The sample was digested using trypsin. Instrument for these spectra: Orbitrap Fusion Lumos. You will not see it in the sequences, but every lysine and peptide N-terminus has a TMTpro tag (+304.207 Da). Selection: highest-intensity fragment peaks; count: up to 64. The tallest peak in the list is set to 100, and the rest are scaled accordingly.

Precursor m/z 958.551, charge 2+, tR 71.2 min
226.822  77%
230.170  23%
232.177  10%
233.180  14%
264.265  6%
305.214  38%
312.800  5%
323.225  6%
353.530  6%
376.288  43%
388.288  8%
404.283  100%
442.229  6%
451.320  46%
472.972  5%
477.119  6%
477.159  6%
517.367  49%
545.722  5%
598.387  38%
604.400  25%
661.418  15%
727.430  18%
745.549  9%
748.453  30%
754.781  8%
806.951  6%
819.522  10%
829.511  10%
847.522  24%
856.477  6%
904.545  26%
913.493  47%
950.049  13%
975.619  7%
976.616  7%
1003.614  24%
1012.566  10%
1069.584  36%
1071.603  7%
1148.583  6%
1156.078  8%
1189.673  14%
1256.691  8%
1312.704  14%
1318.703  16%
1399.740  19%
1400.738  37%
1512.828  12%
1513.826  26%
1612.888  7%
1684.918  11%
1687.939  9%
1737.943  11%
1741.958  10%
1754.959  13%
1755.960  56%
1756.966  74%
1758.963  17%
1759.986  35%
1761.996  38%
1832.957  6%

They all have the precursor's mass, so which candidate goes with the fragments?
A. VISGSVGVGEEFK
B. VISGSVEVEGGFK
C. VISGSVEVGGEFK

Candidate A. Per candidate, the matched b and y ions number 20 for A, 13 for B and 15 for C.

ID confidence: near certain, 99%
Peak labels:
404.283: b1
517.367: b2
913.493: y5
451.320: y1
376.288: a1
305.214: tag ion
598.387: y2
1069.584: y7
748.453: b5
904.545: b7
604.400: b3
1003.614: b8
847.522: b6
1399.740: y11
727.430: y3
1318.703: b11
661.418: b4
1189.673: b10
1312.704: y10
950.049: p-NH3++
1512.828: y12
829.511: b6-H2O
1012.566: y6
819.522: a6
976.616: a8 iso1
975.619: a8
856.477: y4